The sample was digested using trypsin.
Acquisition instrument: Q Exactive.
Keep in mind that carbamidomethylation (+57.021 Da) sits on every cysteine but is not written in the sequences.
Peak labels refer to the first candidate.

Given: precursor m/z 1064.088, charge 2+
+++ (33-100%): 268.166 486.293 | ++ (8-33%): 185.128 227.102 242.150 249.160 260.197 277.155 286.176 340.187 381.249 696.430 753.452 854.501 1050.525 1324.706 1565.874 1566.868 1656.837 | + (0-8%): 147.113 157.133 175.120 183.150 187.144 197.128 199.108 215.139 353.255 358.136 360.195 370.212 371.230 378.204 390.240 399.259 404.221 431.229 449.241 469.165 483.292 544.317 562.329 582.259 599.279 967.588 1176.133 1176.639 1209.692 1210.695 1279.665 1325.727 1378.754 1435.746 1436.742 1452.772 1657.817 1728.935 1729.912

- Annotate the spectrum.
  y1 +K 147.113, y2 +I 260.197, y4 +PE 486.293, y6 +PI 696.430, y7 +G 753.452, y8 +T 854.501, y9 +L 967.588, y11 +NQ 1209.692, y12 +D 1324.706, y13 +Q 1452.772, y14 +L 1565.874, y15 +Y 1728.935, b2 +LA 185.128, b3 +T 286.176, b4 +L 399.259, b5 +Y 562.329, y3-H2O 371.230, y13-NH3 1435.746, b3-H2O 268.166, b4-H2O 381.249, b5-H2O 544.317, a2 157.133, int TL-CO 187.144, int TL-H2O 197.128, int PE-CO 199.108, int TL 215.139, int PE 227.102, int LQ 242.150, int LY-CO 249.160, int LY 277.155, int IPE 340.187, int QDN 358.136, int TLY-H2O 360.195, int TLY 378.204, int LYL 390.240, int ATLY 449.241, y11 M+1 1210.695, y13-NH3 M+1 1436.742, y14 M+1 1566.868

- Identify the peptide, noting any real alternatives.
  LATLYLQDNQLTGPIPEIK - very high, 99%

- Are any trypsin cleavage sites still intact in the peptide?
  Zero.